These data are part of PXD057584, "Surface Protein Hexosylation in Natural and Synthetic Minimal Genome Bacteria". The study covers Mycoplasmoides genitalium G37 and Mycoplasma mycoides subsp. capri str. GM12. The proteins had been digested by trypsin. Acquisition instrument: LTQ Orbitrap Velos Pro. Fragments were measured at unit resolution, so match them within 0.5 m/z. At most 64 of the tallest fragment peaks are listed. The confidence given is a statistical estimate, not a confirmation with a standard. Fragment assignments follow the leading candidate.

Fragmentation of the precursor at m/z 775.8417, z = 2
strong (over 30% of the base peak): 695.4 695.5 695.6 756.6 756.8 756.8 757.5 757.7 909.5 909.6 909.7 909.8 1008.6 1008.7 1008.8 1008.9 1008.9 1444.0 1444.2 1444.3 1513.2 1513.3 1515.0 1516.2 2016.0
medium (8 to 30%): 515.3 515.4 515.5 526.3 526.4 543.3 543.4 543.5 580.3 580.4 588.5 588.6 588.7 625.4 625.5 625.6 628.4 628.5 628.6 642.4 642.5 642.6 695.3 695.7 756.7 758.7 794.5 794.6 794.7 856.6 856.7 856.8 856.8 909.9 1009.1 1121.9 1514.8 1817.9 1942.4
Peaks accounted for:
m/z 580.4: y5
m/z 695.5: y6
m/z 794.7: y7
m/z 909.7: y8
m/z 1008.8: y9
m/z 1121.9: y10
m/z 543.4: b5
m/z 642.5: b6
m/z 856.7: b8
m/z 526.4: b5-NH3
m/z 625.5: b6-NH3
m/z 515.4: a5
Putative peptide: GEENIVDVDSC[Carbamidomethyl]ASR (0.90)
Calculated mass: 1549.6679 Da; Precursor error: +0.6 ppm; Backbone bonds with an ion: 6 of 13; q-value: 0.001; Neutral mass: 1549.669 Da; Specificity: one end was not made by the enzyme